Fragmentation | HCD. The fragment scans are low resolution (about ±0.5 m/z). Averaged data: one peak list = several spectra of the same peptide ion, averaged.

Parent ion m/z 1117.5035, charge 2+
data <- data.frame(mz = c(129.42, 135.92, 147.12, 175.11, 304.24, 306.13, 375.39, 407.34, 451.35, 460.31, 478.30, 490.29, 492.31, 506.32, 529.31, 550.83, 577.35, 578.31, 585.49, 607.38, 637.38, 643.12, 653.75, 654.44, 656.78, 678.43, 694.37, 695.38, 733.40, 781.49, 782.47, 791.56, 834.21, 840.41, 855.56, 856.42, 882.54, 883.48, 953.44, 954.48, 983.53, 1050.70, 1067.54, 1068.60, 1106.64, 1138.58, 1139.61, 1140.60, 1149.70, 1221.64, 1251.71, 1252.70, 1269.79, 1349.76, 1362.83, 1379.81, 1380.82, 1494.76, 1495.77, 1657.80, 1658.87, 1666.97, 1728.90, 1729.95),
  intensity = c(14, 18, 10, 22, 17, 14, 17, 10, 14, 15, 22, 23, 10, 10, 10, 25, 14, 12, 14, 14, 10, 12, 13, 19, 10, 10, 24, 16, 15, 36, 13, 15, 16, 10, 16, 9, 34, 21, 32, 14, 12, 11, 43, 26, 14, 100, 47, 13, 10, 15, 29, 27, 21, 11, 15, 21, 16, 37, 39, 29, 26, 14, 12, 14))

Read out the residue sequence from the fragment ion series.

The precursor has m/z 1117.5035 and charge 2+, which gives a neutral mass of 2232.992 Da.

y ions: C-terminus first, starting mass water plus a proton (19.018):
y1 175.11: +156.09 = R
y2 304.24: +129.13 = E
y 490.29: +186.05 = a gap, perhaps W, or A + D, or E + G, or S + V
y 637.38: +147.09 = F
y 694.37: +56.99 = G
y 781.49: +87.12 = S
y 882.54: +101.05 = T
y 953.44: +70.90 = A
y 1067.54: +114.10 = N
y 1138.58: +71.04 = A
y 1251.71: +113.13 = L/I
y 1379.81: +128.10 = K/Q
y 1494.76: +114.95 = D
y 1657.80: +163.04 = Y
y 1728.90: +71.10 = A
Last y ion to whole peptide (MH+): 505.10 = a stretch of undetermined residues

Reading the b ions from the N-terminus, with a proton (1.007) as the start:
b 506.32: +505.31 = a stretch of undetermined residues
b 577.35: +71.03 = A
b 855.56: +278.21 = a gap, perhaps D + Y, or F + M, or M + M(+15.99)
b 983.53: +127.97 = K/Q

Together the steps give [505.31 Da]AYD(K/Q)LANATSGF[186.05 Da]ER, with each open stretch written as its mass. Mass does not tell L from I, so L stands for either.

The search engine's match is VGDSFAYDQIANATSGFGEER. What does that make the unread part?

505.31: VGDSF, 505.217 by calculation
186.05: GE, 186.064 by calculation
The peptide's calculated mass is 2232.992 Da.

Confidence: confident
Fragment ions: 175.11 y1 | 304.24 y2 | 478.30 a5 | 490.29 y4 | 506.32 b5 | 577.35 b6 | 637.38 y5 | 694.37 y6 | 781.49 y7 | 782.47 y7 isotope | 855.56 b8 | 856.42 b8 isotope | 882.54 y8 | 883.48 y8 isotope | 953.44 y9 | 954.48 y9 isotope | 983.53 b9 | 1067.54 y10 | 1068.60 y10 isotope | 1138.58 y11 | 1139.61 y11 isotope | 1251.71 y12 | 1252.70 y12 isotope | 1379.81 y13 | 1380.82 y13 isotope | 1494.76 y14 | 1495.77 y14 isotope | 1657.80 y15 | 1658.87 y15 isotope | 1728.90 y16 | 1729.95 y16 isotope